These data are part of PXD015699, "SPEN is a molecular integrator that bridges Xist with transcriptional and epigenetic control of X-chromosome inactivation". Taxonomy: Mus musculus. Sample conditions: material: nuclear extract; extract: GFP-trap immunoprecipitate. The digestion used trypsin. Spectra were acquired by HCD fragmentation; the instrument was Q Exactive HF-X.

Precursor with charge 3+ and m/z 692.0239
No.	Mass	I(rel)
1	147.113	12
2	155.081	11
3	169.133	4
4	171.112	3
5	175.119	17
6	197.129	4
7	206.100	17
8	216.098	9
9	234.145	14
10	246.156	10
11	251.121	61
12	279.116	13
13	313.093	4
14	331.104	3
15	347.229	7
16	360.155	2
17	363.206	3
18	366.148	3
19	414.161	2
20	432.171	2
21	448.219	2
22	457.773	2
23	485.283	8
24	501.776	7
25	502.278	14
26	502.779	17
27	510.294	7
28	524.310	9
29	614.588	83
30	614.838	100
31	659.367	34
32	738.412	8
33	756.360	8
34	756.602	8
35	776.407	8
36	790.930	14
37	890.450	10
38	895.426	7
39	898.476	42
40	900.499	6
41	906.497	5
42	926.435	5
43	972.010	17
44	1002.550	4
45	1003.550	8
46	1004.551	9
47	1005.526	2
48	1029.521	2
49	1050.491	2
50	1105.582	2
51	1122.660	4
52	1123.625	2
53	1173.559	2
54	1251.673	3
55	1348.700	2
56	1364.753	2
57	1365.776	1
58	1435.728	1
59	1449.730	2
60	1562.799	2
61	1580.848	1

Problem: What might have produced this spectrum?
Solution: MFSQSELEKQKDIYLSK (0.99)

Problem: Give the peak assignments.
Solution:
- 147.113: y1
- 234.145: y2
- 251.121: a2
- 279.116: b2
- 347.229: y3
- 366.148: b3
- 432.171: internal-SQSE
- 510.294: y4
- 790.930: y13++
- 898.476: y15++
- 972.010: y16++
- 1122.660: y9
- 1580.848: y13

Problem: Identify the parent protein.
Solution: S100P-binding protein (S100pbp, Q9D5K4), residues 292 to 308.

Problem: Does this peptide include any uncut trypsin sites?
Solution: Missed after K9 and K11; count 2.

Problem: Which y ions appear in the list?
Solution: y1, y2, y3, y4, y9, y13, y15 and y16.

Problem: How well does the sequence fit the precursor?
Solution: Using the theoretical m/z of 692.0224, one obtains an error of +2.2 ppm.